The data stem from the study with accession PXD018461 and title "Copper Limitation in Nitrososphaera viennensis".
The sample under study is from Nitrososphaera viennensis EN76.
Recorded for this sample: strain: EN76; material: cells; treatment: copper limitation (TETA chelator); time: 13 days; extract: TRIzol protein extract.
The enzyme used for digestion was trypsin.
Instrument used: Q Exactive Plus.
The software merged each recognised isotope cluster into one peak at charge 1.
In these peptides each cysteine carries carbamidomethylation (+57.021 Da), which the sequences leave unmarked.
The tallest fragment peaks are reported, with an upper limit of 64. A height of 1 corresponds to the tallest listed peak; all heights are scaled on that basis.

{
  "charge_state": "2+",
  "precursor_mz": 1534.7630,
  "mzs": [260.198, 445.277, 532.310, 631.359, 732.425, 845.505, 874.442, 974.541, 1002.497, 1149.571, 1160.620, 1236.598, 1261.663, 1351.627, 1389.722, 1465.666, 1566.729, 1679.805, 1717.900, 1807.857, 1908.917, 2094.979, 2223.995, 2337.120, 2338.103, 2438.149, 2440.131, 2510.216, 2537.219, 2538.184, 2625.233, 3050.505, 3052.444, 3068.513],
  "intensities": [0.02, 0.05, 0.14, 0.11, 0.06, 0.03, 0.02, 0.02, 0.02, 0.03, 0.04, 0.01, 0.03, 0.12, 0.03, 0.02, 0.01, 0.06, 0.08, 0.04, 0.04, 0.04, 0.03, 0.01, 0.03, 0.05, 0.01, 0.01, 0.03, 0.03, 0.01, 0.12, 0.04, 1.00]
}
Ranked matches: {"FVRIDNEQFSDNTLQTGEELTVSGQLK": "99%"}
PTMs: none | Elemental formula: C132H210N36O48 | Mass error: +0.5 ppm | Backbone bonds with an ion: 18 of 26 | Organism: Nitrososphaera viennensis | Measured neutral mass: 3067.511 Da
Annotation: y2 = 260.198, y4 = 445.277, y5 = 532.310, b5 = 631.359, y7 = 732.425, y8 = 845.505, b7 = 874.442, y9 = 974.541, b8 = 1002.497, b9 = 1149.571, y11 = 1160.620, b10 = 1236.598, y12 = 1261.663, b11 = 1351.627, y13 = 1389.722, b12 = 1465.666, b13 = 1566.729, b14 = 1679.805, y16 = 1717.900, b15 = 1807.857, b16 = 1908.917, b18 = 2094.979, b19 = 2223.995, b20 = 2337.120, b21 = 2438.149, b22 = 2537.219, p = 3068.513